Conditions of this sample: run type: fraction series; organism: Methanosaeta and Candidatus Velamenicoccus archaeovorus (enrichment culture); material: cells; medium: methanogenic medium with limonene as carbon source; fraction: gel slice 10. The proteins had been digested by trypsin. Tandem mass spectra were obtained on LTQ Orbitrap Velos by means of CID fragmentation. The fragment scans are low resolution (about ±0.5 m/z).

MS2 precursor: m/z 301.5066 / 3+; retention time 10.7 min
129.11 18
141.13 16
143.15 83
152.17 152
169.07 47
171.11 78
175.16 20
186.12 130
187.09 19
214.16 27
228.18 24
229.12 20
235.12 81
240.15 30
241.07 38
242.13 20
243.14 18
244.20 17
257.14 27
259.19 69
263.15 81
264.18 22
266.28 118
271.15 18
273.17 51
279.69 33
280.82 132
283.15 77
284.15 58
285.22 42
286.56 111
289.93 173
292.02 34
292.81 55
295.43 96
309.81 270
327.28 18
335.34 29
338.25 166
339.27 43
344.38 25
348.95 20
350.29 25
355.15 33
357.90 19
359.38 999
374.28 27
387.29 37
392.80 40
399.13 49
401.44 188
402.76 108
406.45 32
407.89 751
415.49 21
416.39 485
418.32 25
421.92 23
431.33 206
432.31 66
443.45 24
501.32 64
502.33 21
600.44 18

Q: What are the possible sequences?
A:
1. ANVSLDRK (confidence 99%)

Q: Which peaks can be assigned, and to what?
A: y6^2 (359.38); y7^2 (416.39); y5^2 (309.81); y2^2 (152.17); b2 (186.12); y4^2 (266.28); y3 (418.32)

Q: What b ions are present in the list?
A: b2.

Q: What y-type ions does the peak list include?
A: y2, y3, y4, y5, y6 and y7.